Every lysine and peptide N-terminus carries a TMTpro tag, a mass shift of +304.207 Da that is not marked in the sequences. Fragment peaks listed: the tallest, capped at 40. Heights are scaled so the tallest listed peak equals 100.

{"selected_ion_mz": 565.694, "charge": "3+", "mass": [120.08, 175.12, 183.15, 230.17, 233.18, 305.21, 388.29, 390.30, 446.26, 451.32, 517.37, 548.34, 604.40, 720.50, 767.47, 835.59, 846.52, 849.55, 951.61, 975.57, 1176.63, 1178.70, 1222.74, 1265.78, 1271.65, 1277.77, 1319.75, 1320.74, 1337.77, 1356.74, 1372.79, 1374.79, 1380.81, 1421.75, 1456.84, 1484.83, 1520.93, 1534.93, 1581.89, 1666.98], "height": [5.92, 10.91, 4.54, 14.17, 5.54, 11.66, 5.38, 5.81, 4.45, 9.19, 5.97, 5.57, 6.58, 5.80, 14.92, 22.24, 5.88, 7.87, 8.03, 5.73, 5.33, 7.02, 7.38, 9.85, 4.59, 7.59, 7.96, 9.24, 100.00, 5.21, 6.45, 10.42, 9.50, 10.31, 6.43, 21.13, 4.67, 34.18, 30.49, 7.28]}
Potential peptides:
* LVSLEELKR (0.99)
Molecular formula: C64[13C]14H137N15[15N]4O21
Explained intensity: 17%
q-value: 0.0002
Taxon: Mus musculus
Precursor neutral mass: 1694.060 Da
Fragment annotation:
ion	m/z
y_1	175.12
y_3	720.50
y_4	849.55
y_7	1178.70
y_8	1277.77
b_2	517.37
b_3	604.40
b_5	846.52
b_6	975.57
a_1	390.30
whole tag	305.21

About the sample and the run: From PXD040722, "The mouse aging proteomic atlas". The material is from Mus musculus. Experimental condition: strain: C57BL/6J; genotype: wild type; mixed in run: ages 6, 15, 24 and 30 months. Protein cleavage by trypsin. Instrument = Orbitrap Fusion Lumos.